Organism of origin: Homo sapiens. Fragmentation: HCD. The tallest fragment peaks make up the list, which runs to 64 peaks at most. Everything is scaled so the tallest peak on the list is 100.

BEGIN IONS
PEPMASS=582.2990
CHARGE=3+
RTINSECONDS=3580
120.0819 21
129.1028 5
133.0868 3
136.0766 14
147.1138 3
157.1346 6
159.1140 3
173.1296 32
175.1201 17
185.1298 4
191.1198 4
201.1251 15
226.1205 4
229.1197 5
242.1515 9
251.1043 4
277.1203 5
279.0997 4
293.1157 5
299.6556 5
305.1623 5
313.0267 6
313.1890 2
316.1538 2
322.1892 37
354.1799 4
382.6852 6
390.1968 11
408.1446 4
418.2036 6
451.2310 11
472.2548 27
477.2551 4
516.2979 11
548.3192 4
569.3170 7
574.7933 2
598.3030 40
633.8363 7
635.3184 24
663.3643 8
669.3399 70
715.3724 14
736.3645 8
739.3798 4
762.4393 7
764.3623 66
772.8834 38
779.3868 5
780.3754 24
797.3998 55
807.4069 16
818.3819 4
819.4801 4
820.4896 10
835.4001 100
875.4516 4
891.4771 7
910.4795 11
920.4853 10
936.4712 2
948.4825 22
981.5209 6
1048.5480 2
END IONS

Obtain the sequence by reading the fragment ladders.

The neutral mass of the precursor (m/z 582.2990, 3+) is 1743.875 Da.

y ladder (C-terminus first), start = water + proton (19.018):
y1 175.1201: +156.1023 = R
y2 322.1892: +147.0691 = F
y3 451.2310: +129.0418 = E
y4 598.3030: +147.0720 = F
y5 669.3399: +71.0369 = A
y6 797.3998: +128.0599 = Q
y7 910.4795: +113.0797 = L/I
y8 981.5209: +71.0414 = A
Subtract the last y ion from the whole peptide (MH+): 763.36 = a gap (residues unknown)

The b series goes from the N-terminus, and its starting value is a proton (1.007):
b(n) 472.2548: +471.2475 = a gap (residues unknown)
b(n) 635.3184: +163.0636 = Y
b(n) 764.3623: +129.0439 = E
b(n) 835.4001: +71.0378 = A
b(n) 948.4825: +113.0824 = L/I

From these steps alone: [471.2475 Da]YEALQAFEFR. L = Leu or Ile.

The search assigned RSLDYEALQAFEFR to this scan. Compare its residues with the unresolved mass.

The gap of 471.2475 is RSLD, calculated 471.244.
Peptide mass: 1743.858 Da (calculated).

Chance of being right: 99%
What each peak is: 120.08 F immonium; 136.08 Y immonium; 157.13 int. AL-CO; 173.13 int. SL-CO; 175.12 y1; 185.13 int. AL; 201.13 int. SL; 226.12 y3²⁺; 229.12 int. LD; 242.15 int. LQ; 251.10 int. DY-CO; 277.12 int. FE; 279.10 int. DY; 293.12 int. YE; 299.66 y4²⁺; 305.16 y2-NH3; 313.19 int. ALQ; 316.15 int. SLD; 322.19 y2; 382.69 b6²⁺; 390.20 y6-H2O²⁺; 408.14 int. DYE; 418.20 b7²⁺; 451.23 y3; 472.25 b4; 598.30 y4; 635.32 b5; 669.34 y5; 736.36 a6; 764.36 b6; 779.39 y6-H2O; 780.38 y6-NH3; 797.40 y6; 807.41 a7; 835.40 b7; 910.48 y7; 920.49 a8; 948.48 b8; 981.52 y8